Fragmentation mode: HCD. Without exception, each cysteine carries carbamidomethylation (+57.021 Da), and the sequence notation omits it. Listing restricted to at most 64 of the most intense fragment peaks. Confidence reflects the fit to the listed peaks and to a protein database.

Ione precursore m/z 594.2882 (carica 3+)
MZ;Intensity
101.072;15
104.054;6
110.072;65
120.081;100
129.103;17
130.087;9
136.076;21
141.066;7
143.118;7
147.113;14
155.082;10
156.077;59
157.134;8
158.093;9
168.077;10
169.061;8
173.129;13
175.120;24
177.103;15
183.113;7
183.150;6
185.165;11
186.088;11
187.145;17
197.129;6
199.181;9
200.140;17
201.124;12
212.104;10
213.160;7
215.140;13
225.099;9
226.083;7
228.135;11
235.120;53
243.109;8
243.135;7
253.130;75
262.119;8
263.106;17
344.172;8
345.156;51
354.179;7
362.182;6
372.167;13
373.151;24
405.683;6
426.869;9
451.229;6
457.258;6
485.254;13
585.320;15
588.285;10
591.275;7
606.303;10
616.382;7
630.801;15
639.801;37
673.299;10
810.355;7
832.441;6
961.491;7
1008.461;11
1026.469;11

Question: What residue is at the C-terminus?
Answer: Histidine, H.

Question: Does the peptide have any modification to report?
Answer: No.

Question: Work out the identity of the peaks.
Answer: y1 at 156.077, y2 at 253.130, y3 at 354.179, y6 at 673.299, y7 at 810.355, y7^2 at 405.683, y12^2 at 591.275, y13^2 at 639.801, b2 at 186.088, b3 at 243.109, y2-18 at 235.120, y13-18^2 at 630.801, b2-18 at 168.077, b2-17 at 169.061, b3-18 at 225.099, b3-17 at 226.083, b4-18 at 372.167, b4-17 at 373.151, b5-18 at 485.254, a1 at 101.072, a2 at 158.093, precursor-18^3 at 588.285, int(PG) at 155.082, int(SL-28) at 173.129, int(SL-18) at 183.113, int(SL) at 201.124, int(PGG) at 212.104, int(GGF) at 262.119, immonium M at 104.054, immonium H at 110.072, immonium F at 120.081

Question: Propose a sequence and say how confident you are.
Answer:
- QGGFLPGGGSLHSTMTPH	very strong

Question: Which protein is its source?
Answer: Homogentisate 1,2-dioxygenase (HGD, Q93099), residues 354 to 371.

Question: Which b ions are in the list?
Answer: b2 and b3.

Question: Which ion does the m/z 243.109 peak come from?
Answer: The peak at m/z 243.109 is the ion b3, which here means the first 3 residues (QGG), charge 1+.